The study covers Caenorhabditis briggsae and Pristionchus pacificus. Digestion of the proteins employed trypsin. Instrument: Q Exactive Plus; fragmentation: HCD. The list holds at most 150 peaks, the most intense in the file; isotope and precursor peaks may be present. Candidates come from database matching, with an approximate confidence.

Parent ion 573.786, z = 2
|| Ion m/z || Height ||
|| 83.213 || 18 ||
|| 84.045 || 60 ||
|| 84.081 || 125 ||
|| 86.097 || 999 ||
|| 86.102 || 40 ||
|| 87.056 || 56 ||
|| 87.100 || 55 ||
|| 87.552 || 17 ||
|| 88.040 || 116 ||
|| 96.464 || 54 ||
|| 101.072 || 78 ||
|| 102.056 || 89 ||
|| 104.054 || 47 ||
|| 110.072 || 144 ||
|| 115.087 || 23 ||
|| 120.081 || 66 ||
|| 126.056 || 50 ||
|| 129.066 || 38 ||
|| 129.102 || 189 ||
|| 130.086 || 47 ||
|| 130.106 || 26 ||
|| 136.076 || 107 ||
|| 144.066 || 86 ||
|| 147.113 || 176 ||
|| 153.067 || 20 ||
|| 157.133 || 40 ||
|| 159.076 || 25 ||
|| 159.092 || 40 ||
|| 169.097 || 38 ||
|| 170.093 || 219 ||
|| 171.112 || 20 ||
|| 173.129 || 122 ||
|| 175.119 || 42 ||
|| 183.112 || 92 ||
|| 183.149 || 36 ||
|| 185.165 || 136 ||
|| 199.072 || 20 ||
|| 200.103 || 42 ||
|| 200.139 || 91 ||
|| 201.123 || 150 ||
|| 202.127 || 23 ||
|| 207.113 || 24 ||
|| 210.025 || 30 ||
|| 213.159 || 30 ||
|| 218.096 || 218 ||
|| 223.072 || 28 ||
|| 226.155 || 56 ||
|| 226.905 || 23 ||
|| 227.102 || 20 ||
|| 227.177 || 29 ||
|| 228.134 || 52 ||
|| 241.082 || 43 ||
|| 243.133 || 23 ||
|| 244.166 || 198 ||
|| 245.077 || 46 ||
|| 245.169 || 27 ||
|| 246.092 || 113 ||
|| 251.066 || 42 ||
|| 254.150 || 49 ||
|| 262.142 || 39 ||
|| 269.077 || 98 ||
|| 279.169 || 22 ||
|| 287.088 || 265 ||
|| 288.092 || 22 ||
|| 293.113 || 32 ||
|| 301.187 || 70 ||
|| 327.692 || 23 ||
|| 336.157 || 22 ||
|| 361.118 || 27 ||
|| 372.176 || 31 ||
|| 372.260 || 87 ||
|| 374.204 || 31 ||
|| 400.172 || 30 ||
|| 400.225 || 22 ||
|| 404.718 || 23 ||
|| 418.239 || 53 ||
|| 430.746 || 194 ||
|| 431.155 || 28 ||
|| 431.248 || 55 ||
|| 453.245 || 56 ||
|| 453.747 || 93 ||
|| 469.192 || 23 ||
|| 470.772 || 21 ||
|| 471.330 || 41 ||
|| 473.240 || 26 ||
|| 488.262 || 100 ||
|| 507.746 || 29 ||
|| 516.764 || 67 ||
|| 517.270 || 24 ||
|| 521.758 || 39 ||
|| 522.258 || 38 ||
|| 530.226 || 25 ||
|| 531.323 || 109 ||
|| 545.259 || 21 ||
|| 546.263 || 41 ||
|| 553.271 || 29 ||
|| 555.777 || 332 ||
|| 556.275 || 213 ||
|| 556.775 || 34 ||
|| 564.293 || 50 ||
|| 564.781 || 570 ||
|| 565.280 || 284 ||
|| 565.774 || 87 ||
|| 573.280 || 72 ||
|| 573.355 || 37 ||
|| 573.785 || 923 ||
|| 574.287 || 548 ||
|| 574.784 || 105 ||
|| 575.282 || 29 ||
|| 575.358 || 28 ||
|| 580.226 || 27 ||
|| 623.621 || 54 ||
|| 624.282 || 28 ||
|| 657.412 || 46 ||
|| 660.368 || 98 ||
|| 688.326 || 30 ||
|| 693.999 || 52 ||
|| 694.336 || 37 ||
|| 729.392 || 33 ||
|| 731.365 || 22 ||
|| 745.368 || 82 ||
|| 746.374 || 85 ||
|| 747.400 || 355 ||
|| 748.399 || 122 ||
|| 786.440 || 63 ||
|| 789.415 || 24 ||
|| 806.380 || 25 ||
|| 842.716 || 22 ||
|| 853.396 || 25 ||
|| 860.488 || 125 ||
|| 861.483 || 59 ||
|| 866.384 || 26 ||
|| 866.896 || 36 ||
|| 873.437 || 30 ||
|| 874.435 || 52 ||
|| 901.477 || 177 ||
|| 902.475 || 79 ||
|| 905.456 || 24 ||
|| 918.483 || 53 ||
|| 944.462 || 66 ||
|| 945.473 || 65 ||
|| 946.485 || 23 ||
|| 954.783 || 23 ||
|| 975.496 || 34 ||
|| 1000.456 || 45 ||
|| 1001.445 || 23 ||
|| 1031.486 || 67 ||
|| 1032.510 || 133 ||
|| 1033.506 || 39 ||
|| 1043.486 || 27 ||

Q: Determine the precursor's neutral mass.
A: The m/z less the proton mass (1.00728), all multiplied by 2, is 1145.557 Da.

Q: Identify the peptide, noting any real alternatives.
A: NMDEWVKPK (0.99)

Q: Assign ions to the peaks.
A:
573.785: parent²⁺
564.781: parent-H2O²⁺
574.287: parent²⁺+i
565.280: parent-H2O²⁺+i
218.096: a2
244.166: y2
129.102: y1-H2O
901.477: y7
147.113: y1
1032.510: y8
84.081: imm(K-NH3)
88.040: imm(D)
246.092: b2
574.784: parent²⁺+2i
102.056: imm(E)
372.260: y3
902.475: y7+i
516.764: y8²⁺
84.045: imm(E-H2O)
87.056: a1
226.155: y2-H2O
130.086: y1-NH3
104.054: imm(M)
657.412: y5
1000.456: b8
471.330: y4
159.092: imm(W)
1033.506: y8+i
575.282: parent²⁺+3i
431.155: internal-DEW
361.118: b3
245.169: y2+i
130.106: y1-H2O+i
530.226: internal-DEWV
517.270: y8²⁺+i
Likely also present: ISAQSIEDGPK, 2+, precursor 572.80. Ions: b2 201.123, y3 301.187, y5 545.259, y7 745.368, y8 873.437